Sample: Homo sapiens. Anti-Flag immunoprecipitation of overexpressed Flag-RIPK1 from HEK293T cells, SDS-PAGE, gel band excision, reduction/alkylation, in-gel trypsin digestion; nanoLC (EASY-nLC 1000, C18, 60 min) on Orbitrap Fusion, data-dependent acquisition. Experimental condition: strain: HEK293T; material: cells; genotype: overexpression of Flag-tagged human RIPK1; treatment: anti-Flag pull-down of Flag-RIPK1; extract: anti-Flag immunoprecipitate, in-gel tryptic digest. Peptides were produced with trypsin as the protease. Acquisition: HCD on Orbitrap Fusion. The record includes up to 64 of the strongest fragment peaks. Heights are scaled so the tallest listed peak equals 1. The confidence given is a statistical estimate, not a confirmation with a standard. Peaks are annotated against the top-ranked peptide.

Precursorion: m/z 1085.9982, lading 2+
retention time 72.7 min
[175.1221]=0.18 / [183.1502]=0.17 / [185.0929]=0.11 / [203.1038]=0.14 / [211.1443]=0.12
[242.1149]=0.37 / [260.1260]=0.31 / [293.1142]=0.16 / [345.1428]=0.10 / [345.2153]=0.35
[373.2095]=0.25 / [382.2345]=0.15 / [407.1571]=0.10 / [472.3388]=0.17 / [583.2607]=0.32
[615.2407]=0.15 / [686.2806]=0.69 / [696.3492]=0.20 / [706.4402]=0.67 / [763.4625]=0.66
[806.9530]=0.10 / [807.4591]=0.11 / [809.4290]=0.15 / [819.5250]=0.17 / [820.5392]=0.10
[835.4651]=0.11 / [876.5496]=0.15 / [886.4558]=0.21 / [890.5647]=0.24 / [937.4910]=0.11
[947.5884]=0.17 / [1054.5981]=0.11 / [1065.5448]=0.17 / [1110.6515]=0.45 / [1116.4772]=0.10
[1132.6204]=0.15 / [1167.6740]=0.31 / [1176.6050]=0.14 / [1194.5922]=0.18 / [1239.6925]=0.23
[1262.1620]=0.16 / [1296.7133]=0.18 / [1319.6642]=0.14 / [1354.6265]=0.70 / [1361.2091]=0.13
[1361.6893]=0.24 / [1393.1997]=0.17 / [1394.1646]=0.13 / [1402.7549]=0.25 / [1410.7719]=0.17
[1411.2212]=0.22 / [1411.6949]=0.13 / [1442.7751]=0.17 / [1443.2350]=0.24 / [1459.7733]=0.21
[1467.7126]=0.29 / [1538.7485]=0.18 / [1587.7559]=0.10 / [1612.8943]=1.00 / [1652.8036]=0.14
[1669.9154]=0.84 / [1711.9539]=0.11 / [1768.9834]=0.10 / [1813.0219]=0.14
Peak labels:
1354.6265  y10+
686.2806  b6-H2O+
583.2607  y4+
1467.7126  y11+
696.3492  y5+
1538.7485  y12+
1194.5922  y9+
1065.5448  y8+
615.2407  b5-H2O+
809.4290  y6+
1652.8036  y13+
937.4910  y7+
407.1571  internal YEN
Top hit: EPYENAIC(cam)EQQLIM(diox)C(cam)IK
Certainty: probable, 85%
Also possible: none
Molecular formula: C91H147N23O32S3; Calculated monoisotopic mass: 2169.9745 Da; Precursor error: +3.4 ppm; Intensity explained: 23%; Cleavages seen: 10 of 16; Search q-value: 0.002; Observed mass: 2169.982 Da; Order not fixed by the main ion series: E1-E4, M14-K17